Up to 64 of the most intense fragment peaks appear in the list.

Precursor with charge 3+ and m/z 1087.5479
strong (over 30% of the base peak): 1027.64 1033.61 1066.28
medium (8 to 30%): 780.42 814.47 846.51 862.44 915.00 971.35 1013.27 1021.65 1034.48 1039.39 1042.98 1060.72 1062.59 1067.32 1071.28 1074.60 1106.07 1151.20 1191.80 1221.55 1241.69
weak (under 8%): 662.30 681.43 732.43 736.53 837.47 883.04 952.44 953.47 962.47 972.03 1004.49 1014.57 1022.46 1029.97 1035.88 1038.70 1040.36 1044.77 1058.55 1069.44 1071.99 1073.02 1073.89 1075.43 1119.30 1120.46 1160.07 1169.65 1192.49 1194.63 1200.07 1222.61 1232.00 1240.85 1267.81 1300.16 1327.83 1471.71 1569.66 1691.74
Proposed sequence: [+229.1629]-RFESIPDM[+15.9949]LELDHLT[+79.9663]VSGDVTFGK[+229.1629]
ID confidence: 0.75
Other contenders: [+229.1629]-RFESIPDM[+15.9949]LELDHLTVS[+79.9663]GDVTFGK[+229.1629], 0.25
The peaks do not settle the modification site.
Protein: UTP--glucose-1-phosphate uridylyltransferase (UGP2, Q16851); Position in protein: 445-468; Protein's organism: Homo sapiens
Ions assigned under the best match:
662.30  b3
681.43  y4
736.53  y12-H3PO4++
780.42  y5
846.51  b12++
862.44  b5
915.00  b13++ or y15-H3PO4++
952.44  y7
953.47  y7 iso1
971.35  b14++ or y16-H3PO4++
1013.27  b15-H3PO4++
1039.39  y8
1040.36  y8 iso1
1074.60  b7
1075.43  b7 iso1
1106.07  b17-H3PO4++
1151.20  y19-H3PO4++
1192.49  b19-H3PO4++
1200.07  y19++
1221.55  b8
1222.61  b8 iso1
1232.00  b19-H2O++
1241.69  b20-H3PO4++
1300.16  y21++
1471.71  y12-H3PO4
1569.66  y12
1691.74  b12

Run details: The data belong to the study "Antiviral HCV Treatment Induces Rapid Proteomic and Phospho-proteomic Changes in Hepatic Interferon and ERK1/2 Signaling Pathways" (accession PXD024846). The sample was prepared from Homo sapiens. Sample conditions: material: liver biopsy; clinical group: chronic hepatitis C virus infection; treatment: before and after direct-acting antiviral therapy mixed in TMT plex. Spectrometer: Orbitrap Fusion. Fragments were measured at unit resolution, so match them within 0.5 m/z.